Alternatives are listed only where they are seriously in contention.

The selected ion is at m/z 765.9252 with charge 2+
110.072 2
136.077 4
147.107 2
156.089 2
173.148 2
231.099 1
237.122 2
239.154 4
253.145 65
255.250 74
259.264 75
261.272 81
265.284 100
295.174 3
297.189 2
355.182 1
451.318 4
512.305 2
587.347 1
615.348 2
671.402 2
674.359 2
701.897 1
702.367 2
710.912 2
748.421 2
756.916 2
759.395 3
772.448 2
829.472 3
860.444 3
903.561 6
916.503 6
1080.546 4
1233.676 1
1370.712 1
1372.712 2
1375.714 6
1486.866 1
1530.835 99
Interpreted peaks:
| m/z | ion |
|---|---|
| 136.08 | Y immonium |
| 451.32 | y1 |
| 587.35 | a2 |
| 615.35 | b2 |
| 671.40 | y3 |
| 702.37 | b3 |
| 756.92 | p-H2O++ |
| 759.40 | b4 |
| 772.45 | y4 |
| 829.47 | y5 |
| 860.44 | b5 |
| 916.50 | y6 |
| 1530.84 | p |
Call: (tmtpro)-FYSGTGYK(tmtpro) 90%
Modifications: a TMTpro tag on the N-terminus and a TMTpro tag on K8
Precursor mass error: -1.1 ppm
Share of listed intensity explained: 23%
Protein: V-type proton ATPase subunit a (Tcirg1, G3I3X8)
Location: 817-824
Organism: Cricetulus griseus
Measured neutral mass: 1529.836 Da
Order not shown by the fragments: F1-Y2, G6-Y7

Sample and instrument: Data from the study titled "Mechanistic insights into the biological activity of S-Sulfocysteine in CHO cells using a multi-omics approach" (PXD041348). The material is from Cricetulus griseus. The sample: run type: fraction series; strain: CHO-K1 GS; material: cells; extract: tryptic peptides, high pH reversed-phase fraction; fraction: fraction 4. Cleaved with trypsin. Instrument used: timsTOF Pro.